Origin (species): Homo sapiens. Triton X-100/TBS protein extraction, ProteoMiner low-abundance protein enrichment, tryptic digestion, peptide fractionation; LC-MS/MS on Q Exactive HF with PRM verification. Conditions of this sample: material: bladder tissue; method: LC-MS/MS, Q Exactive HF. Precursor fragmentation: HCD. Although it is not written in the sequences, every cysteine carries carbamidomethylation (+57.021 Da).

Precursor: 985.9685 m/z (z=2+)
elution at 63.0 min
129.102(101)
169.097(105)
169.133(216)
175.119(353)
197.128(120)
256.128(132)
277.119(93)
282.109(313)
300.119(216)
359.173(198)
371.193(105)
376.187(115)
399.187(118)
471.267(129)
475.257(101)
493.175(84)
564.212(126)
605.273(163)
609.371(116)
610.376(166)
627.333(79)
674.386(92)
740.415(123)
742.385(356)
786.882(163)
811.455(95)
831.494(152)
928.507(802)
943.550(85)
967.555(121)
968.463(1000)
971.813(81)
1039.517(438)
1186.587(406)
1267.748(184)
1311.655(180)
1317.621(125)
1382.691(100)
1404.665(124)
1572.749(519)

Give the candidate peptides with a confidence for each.
DSPVPASMFAPEPSSPGAAR (confidence 99%)

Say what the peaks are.
175.119 = y1 | 471.267 = y5 | 742.385 = y8 | 1039.517 = y11 | 1186.587 = y12 | 1317.621 = y13 | 1404.665 = y14 | 1572.749 = y16 | 786.882 = y16++ | 300.119 = b3 | 399.187 = b4 | 282.109 = b3-H2O | 371.193 = a4 | 169.097 = internal PA | 169.133 = internal PV-CO | 197.128 = internal PV | 256.128 = internal PAS | 605.273 = internal PASMFA

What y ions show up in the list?
y1, y5, y8, y11, y12, y13, y14 and y16.

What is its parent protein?
GTP-binding protein 1 (GTPBP1, O00178), residues 11 to 30.